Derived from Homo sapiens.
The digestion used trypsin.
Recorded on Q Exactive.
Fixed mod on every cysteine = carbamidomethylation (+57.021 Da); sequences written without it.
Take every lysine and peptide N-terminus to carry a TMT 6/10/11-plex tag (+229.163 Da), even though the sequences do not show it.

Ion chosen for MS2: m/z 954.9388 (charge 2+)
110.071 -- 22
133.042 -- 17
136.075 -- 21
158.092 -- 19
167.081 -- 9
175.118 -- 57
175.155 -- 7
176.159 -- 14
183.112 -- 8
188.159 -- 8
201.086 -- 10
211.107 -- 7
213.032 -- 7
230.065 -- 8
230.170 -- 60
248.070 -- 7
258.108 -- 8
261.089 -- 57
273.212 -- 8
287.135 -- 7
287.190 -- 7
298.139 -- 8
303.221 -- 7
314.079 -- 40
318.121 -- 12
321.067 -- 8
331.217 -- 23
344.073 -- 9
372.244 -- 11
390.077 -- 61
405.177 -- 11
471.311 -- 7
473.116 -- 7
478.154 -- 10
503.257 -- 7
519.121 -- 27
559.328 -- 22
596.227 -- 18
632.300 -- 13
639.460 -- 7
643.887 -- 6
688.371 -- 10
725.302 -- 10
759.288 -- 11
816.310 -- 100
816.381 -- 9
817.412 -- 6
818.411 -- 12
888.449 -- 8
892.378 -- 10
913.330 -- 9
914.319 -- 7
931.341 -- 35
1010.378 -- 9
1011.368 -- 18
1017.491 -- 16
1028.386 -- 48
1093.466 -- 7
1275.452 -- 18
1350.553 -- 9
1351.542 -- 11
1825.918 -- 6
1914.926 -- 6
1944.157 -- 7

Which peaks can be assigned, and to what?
{"intact tag": 230.170, "y1": 175.118, "b1": 331.217, "b3": 559.328, "y1-NH3": 158.092, "b7": 1017.491, "y5": 632.300, "y7": 892.378, "b4": 688.371, "y11": 1350.553, "b6": 888.449, "y4": 503.257, "a1": 303.221, "y2-NH3": 287.135, "b5": 817.412}

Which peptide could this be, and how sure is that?
TIDEEAEMEEQAER [confident, 99%]